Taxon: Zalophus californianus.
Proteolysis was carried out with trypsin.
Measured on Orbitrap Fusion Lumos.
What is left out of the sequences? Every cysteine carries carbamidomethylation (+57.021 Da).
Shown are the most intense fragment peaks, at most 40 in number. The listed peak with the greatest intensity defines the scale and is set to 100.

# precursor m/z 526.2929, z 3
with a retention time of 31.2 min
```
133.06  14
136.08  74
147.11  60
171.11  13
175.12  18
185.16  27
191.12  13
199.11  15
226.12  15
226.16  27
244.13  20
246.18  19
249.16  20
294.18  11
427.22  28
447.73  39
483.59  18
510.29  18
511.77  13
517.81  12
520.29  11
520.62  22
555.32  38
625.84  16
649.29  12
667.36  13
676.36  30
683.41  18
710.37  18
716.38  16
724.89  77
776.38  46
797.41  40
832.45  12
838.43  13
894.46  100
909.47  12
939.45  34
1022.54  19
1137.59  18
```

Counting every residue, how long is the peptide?
Residue count: 14.

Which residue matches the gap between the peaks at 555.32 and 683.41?
Gap 128.09: lysine (K), residue mass 128.09.

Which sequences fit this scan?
{"KPTLDKPSAETYVK": "99%"}

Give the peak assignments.
mz,ion
147.11,y1
246.18,y2
510.29,y4
710.37,y6
797.41,y7
894.46,y8
447.73,y8²⁺
1022.54,y9
511.77,y9²⁺
1137.59,y10
625.84,y11²⁺
676.36,y12²⁺
724.89,y13²⁺
483.59,y13³⁺
226.16,b2
555.32,b5
683.41,b6
667.36,y12-H2O²⁺
716.38,y13-NH3²⁺
520.29,precursor-H2O³⁺
520.62,precursor-NH3³⁺
171.11,int(PT-CO)
199.11,int(PT)
244.13,int(DK)
427.22,int(PTLD)
649.29,int(PSAETY)
136.08,imm Y